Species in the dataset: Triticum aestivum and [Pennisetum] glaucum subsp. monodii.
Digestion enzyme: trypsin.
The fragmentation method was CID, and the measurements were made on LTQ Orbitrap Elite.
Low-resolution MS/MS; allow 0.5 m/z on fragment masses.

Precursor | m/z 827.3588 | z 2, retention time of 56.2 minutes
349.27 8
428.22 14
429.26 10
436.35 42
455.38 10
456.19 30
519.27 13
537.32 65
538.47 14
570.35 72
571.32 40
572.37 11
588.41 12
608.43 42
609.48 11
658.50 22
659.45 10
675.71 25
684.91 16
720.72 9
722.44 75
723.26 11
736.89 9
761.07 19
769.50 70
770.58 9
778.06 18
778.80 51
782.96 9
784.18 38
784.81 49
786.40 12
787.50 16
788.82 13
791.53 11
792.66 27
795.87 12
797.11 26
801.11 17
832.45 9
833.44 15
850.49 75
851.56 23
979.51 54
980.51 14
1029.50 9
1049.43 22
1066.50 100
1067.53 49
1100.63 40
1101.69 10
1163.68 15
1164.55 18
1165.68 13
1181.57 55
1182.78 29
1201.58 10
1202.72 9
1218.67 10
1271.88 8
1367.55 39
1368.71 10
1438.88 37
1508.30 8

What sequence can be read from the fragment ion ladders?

For precursor m/z 827.3588 and charge 2+: neutral mass 1652.703 Da.

y ladder from the C-terminus, baseline water + proton = 19.018:
y? 349.27: +330.25 = a gap of unknown composition
y? 436.35: +87.08 = S
y? 537.32: +100.97 = T
y? 608.43: +71.11 = A
y? 722.44: +114.01 = N
y? 850.49: +128.05 = K/Q
y? 979.51: +129.02 = E
y? 1066.50: +86.99 = S
y? 1181.57: +115.07 = D
y? 1367.55: +185.98 = W
y? 1438.88: +71.33 = A
What is left from the last y ion to MH+: 214.83 = a gap that could be K/Q + S, or N + T

With a proton (1.007) as the starting point, the b ladder from the N-terminus reads:
b? 588.41: +587.40 = a gap of unknown composition
b? 1218.67: +630.26 = a gap of unknown composition

Sequence with mass gaps: [214.83 Da]AWDSE(K/Q)NATS[330.25 Da].

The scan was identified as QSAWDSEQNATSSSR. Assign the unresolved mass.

Gap 214.83 -> QS (215.091)
Gap 330.25 -> SSR (330.165)
Peptide mass: 1652.703 Da (calculated).

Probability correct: 99%
Peak assignments: 349.27 [y3], 436.35 [y4], 455.38 [b4-H2O], 456.19 [b4-NH3], 519.27 [y5-H2O], 537.32 [y5], 538.47 [y5 isotope], 570.35 [b5-H2O], 588.41 [b5], 608.43 [y6], 609.48 [y6 isotope], 722.44 [y7], 723.26 [y7 isotope], 786.40 [b7-H2O], 832.45 [y8-H2O], 833.44 [y8-NH3], 850.49 [y8], 851.56 [y8 isotope], 979.51 [y9], 980.51 [y9 isotope], 1029.50 [b9-NH3], 1066.50 [y10], 1067.53 [y10 isotope], 1164.55 [y11-NH3], 1165.68 [y11-NH3 isotope], 1181.57 [y11], 1201.58 [b11-NH3], 1202.72 [b11-NH3 isotope], 1218.67 [b11], 1367.55 [y12], 1368.71 [y12 isotope], 1438.88 [y13]